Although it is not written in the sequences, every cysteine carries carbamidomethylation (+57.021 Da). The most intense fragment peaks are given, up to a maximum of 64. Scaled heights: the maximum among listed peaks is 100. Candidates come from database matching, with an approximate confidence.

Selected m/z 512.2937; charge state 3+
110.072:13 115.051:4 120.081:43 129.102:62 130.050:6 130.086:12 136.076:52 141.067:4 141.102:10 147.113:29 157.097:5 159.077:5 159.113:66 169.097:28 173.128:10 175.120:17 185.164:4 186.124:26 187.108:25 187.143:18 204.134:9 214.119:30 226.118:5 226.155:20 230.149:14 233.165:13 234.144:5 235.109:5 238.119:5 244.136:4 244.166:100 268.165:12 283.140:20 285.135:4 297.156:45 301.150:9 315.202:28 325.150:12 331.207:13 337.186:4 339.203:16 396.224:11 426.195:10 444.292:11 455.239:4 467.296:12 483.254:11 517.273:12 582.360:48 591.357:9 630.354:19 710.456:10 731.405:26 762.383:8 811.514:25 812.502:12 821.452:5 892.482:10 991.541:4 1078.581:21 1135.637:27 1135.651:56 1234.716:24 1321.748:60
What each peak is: 115.05: b2 | 129.10: y1-18 | 130.09: y1-17 | 147.11: y1 | 186.12: a3 | 214.12: b3 | 226.16: y2-18 | 244.17: y2 | 268.17: PAV internal | 283.14: b4-18 | 301.15: b4 | 315.20: y3 | 325.15: GN(-nh3)GI internal | 339.20: PAVA internal | 517.27: b12-17^2 | 582.36: y6 | 710.46: y7 | 1135.65: y12 | 1234.72: y13 | 1321.75: y14
First choice: GGVSVGN(-nh3)GITKPAVAPK 0.35 / another sequence or form 0.65
Observed mass: 1533.859 Da

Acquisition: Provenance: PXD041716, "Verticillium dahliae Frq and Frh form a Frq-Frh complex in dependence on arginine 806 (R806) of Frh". Species of origin: Verticillium dahliae JR2. Sample details: strain: JR2; material: mycelium; medium: simulated xylem medium; time: 2 days; extract: GFP pull-down eluate. Enzyme used for proteolysis: trypsin. Mass spectrometer used: Q Exactive HF. Fragment m/z values are singly charged equivalents where a charge could be assigned, and as recorded otherwise.